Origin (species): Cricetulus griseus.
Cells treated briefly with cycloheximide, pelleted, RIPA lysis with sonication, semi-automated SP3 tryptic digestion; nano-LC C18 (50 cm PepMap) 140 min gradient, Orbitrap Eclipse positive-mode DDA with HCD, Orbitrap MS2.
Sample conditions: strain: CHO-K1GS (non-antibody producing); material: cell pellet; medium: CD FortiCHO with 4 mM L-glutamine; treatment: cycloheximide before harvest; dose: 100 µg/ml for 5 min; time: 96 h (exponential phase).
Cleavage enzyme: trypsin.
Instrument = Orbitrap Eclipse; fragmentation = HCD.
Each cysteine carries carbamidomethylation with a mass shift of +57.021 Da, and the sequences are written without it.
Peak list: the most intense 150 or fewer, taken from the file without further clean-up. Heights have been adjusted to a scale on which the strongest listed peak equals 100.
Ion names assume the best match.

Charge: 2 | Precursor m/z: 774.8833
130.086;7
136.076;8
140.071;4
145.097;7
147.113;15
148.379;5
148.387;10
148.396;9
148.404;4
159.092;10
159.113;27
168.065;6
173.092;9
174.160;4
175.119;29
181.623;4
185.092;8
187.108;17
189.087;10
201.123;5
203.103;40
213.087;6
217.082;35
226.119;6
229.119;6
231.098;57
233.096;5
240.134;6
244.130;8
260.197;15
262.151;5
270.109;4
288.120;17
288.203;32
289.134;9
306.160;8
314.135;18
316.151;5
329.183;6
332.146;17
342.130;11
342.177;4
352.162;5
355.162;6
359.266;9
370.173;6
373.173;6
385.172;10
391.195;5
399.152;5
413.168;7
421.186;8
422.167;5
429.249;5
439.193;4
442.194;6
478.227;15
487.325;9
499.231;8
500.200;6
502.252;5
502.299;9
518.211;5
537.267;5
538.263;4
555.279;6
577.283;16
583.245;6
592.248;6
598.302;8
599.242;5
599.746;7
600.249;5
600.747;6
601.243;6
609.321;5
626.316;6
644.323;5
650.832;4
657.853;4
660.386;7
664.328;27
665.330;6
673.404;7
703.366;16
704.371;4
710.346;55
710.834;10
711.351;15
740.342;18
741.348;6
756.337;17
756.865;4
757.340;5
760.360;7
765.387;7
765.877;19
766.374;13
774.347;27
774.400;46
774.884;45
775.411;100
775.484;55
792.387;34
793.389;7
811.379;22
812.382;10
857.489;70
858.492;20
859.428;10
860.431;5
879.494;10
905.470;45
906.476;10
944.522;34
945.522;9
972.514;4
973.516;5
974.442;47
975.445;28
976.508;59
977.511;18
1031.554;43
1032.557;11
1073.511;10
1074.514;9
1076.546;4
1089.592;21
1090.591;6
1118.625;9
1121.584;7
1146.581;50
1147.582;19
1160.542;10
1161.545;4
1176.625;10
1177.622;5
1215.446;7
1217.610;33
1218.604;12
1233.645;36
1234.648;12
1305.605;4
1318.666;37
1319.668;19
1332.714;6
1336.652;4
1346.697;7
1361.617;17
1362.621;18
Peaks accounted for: y1-NH3 130.086, y1 147.113, imm(W) 159.092, a2 203.103, b2-H2O 213.087, b2 231.098, y2 260.197, int. TAD-H2O 270.109, int. TAD 288.120, b3-H2O 314.135, b3 332.146, y3 359.266, b4-H2O 385.172, y7++ 429.249, y4 487.325, int. PSWQ 499.231, b5-H2O 500.200, b5 518.211, int. PSWQV 598.302, y12-H2O++ 650.832, y5 673.404, prec-H2O++ 765.877, prec-H2O++ 13C 766.374, prec++ 774.884, y7 857.489, y7 13C 858.492, y8 944.522, y8 13C 945.522, y9 1031.554, y9 13C 1032.557, y10 1146.581, y10 13C 1147.582, y11 1217.610, y11 13C 1218.604, y12 1318.666, y12 13C 1319.668
Interpretation: TETADSSPSWQVLK
Certainty: very strong, 99%
Chemical formula: C67H105N17O25
Monoisotopic mass: 1547.7468 Da
Precursor error: +3.4 ppm
Intensity explained: 33%
Cleavages seen: 11 of 13
Protein: Adenosine 3'-phospho 5'-phosphosulfate transporter 1 (Slc35b2, A0A9J7J1R8)
Residues: 99-112
Species: Cricetulus griseus
Precursor neutral mass: 1547.752 Da
Order taken from the database: T1-E2, P8-S9